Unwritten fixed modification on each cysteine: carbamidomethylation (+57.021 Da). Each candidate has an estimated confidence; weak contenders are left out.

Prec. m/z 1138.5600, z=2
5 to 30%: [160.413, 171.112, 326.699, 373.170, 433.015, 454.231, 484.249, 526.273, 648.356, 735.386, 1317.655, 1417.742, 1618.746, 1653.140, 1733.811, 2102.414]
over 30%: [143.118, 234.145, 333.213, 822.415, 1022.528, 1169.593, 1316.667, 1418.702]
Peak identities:
234.145 → y2
333.213 → y3
648.356 → y6
735.386 → y7
822.415 → y8
1022.528 → y10
1169.593 → y11
1316.667 → y12
171.112 → b2
454.231 → b5-H2O
143.118 → a2
373.170 → internal-ATEA
Shortlist:
#1 AVATEANNSTFFSISSSDLVSK at M+1 - 45%
#2 AVATEAN[Deamidated]NSTFFSISSSDLVSK - 25%
#3 AVATEANN[Deamidated]STFFSISSSDLVSK - 20%
Organism: Homo sapiens
Neutral mass: 2275.105 Da (M+1 peak)

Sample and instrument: Sample species: Homo sapiens. The sample: material: formalin-fixed paraffin-embedded tumor tissue; clinical group: diffuse large B-cell lymphoma; mixed: patient tumor and super-SILAC cell line standard; extract: tryptic peptides, strong anion exchange fractionation. Digest: trypsin. Peptides were fragmented with HCD.